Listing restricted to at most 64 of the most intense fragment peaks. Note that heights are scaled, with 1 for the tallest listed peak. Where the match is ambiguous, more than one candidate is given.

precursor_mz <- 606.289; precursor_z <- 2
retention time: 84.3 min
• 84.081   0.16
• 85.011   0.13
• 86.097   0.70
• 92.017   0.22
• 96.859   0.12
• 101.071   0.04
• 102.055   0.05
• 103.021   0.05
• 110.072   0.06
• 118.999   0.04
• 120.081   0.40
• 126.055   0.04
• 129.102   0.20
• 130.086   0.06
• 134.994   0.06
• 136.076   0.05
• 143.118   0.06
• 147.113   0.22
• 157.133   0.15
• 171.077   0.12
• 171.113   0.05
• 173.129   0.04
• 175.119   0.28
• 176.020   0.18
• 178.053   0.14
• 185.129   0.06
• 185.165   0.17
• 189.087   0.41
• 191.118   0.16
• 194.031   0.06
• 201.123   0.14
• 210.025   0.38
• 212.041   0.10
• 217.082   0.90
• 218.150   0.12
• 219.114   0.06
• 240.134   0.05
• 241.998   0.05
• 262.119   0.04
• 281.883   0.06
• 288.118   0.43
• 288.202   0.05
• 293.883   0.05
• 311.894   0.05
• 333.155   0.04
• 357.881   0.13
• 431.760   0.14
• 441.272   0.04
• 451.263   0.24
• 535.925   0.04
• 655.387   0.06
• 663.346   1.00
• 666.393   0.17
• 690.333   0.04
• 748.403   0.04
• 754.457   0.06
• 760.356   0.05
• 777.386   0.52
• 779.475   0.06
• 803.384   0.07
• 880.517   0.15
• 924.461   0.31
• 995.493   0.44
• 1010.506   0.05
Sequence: SEAFNPDYLR
P(correct): 0.99
Share of listed intensity explained: 58%; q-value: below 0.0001; Source protein: Serine aminopeptidase S33 domain-containing protein (PA0308, Q9I6I3); Residues: 28-37; Taxon: Pseudomonas aeruginosa; Neutral mass: 1210.563 Da
Ion assignments:
* 175.119 = y1
* 288.202 = y2
* 451.263 = y3
* 663.346 = y5
* 777.386 = y6
* 924.461 = y7
* 995.493 = y8
* 217.082 = b2
* 288.118 = b3
* 760.356 = y6-NH3
* 189.087 = a2
* 191.118 = AF-CO internal
* 219.114 = AF internal
* 262.119 = FN internal
* 333.155 = AFN internal
* 86.097 = L/I immonium
* 102.055 = E immonium
* 120.081 = F immonium
* 136.076 = Y immonium

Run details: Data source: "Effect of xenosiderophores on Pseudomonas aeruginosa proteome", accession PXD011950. Material from Pseudomonas aeruginosa PAO1 was analysed. Conditions of this sample: strain: PAO1; material: cell lysate; medium: iron-starvation medium. Proteolysis was carried out with trypsin. The mass spectrometer used for acquisition was Q Exactive.